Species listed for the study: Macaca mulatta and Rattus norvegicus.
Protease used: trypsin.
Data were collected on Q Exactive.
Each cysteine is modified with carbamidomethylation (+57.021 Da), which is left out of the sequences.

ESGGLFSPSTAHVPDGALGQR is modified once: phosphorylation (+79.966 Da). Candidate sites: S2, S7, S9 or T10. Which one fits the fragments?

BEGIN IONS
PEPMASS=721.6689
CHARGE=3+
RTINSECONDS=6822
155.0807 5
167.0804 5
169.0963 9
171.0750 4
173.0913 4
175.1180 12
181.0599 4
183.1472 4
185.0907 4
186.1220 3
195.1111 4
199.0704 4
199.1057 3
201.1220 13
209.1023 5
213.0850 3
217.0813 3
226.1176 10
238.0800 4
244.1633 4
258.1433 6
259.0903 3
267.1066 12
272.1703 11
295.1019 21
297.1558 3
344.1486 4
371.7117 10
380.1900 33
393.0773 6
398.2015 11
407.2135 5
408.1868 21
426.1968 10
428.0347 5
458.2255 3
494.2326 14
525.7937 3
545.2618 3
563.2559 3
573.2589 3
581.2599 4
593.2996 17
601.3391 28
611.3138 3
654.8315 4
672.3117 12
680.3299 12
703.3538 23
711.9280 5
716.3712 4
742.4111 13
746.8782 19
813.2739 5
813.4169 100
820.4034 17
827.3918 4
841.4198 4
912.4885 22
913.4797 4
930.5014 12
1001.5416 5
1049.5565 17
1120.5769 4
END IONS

What is seen for y15++ at 746.8782 and y16++ at 820.4034 fits S2 and does not fit S7. The signal assigned to y14++ at 703.3538, y15++ at 746.8782 and y16++ at 820.4034 is compatible with S2 and not with S9. Judged by y14++ at 703.3538, y15++ at 746.8782 and y16++ at 820.4034, the fit is to S2 and not to T10. The site is S2: ES(+79.97)GGLFSPSTAHVPDGALGQR.

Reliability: 0.99
What each peak is: 813.4169 -> y8 | 601.3391 -> y6 | 703.3538 -> y14++ | 912.4885 -> y9 | 746.8782 -> y15++ | 1049.5565 -> y10 | 593.2996 -> internal PSTAHV | 820.4034 -> y16++ | 494.2326 -> internal PSTAH | 175.1180 -> y1 | 398.2015 -> y8-H2O++ | 426.1968 -> b5-H3PO4 | 393.0773 -> b4-H2O | 155.0807 -> internal TA-H2O | 209.1023 -> internal AH | 407.2135 -> y8++ | 167.0804 -> internal SP-H2O | 185.0907 -> internal SP | 716.3712 -> y7 | 654.8315 -> y13++ | 1120.5769 -> y11 | 199.0704 -> b2-H3PO4 | 173.0913 -> internal TA | 213.0850 -> internal PD | 611.3138 -> y12++ | 573.2589 -> b6-H3PO4